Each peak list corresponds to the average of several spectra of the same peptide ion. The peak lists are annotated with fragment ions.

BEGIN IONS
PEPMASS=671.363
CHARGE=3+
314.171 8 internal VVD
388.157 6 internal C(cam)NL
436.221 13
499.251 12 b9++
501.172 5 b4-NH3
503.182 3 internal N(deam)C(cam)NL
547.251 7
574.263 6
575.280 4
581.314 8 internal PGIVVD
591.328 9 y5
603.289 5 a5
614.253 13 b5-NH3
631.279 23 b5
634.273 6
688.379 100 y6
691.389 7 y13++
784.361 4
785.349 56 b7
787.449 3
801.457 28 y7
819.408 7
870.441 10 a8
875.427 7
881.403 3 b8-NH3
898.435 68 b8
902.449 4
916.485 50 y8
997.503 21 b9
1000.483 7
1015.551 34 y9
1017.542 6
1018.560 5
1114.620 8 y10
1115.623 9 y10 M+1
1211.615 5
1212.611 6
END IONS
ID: KN(deam)C(cam)NLPGIVVDLPTLTEK
Confidence: likely
Other possibilities: KNC(cam)N(deam)LPGIVVDLPTLTEK (long shot)
The doubt is over which residue is modified.

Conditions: Sample organism: Zea mays. The technique used to fragment the peptides was CID.